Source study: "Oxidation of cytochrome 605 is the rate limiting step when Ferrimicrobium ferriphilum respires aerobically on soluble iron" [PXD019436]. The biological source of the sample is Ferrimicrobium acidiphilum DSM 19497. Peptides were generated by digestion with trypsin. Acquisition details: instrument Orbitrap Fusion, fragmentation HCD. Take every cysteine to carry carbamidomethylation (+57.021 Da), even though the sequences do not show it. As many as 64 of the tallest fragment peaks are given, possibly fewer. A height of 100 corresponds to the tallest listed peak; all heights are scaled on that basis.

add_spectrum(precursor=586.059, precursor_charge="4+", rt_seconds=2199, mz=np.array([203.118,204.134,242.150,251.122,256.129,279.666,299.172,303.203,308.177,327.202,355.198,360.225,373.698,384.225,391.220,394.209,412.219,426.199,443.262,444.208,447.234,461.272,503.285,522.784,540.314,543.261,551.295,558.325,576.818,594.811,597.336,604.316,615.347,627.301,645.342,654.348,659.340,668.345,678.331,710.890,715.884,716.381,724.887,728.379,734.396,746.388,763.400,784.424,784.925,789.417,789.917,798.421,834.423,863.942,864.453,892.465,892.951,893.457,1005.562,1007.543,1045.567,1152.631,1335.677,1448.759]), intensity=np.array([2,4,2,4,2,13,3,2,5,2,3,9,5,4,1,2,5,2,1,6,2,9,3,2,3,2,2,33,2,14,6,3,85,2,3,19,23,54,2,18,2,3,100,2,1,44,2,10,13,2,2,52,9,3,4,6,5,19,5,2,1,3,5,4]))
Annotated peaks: y2+ (204.134), y3+ (303.203), y4+ (360.225), y5+ (461.272), y6+ (558.325), y6++ (279.666), y7+ (615.347), y7++ (308.177), y8+ (746.388), y8++ (373.698), y9+ (893.457), y9++ (447.234), b3+ (242.150), b5+ (444.208), b8+ (834.423), b10++ (522.784), b11++ (551.295), b12++ (594.811), b13+ (1335.677), b13++ (668.345), b14+ (1448.759), b14++ (724.887), b15++ (798.421), b16++ (863.942), y5-H2O+ (443.262), y6-H2O+ (540.314), y7-H2O+ (597.336), y7-H2O++ (299.172), y8-H2O+ (728.379), b5-H2O+ (426.199), b13-H2O++ (659.340), b14-H2O++ (715.884), b15-H2O++ (789.417), int. GPT (256.129), int. PIGS (355.198), int. PHR (391.220), int. PTGVG (412.219), b14-H2O++ isotope (716.381), b15-H2O++ isotope (789.917)
Possible sequences:
1) AGLSDPHRPIGSFLFMGPTGVGK, probability 99%
Share of listed intensity explained: 82%
Neutral mass: 2340.207 Da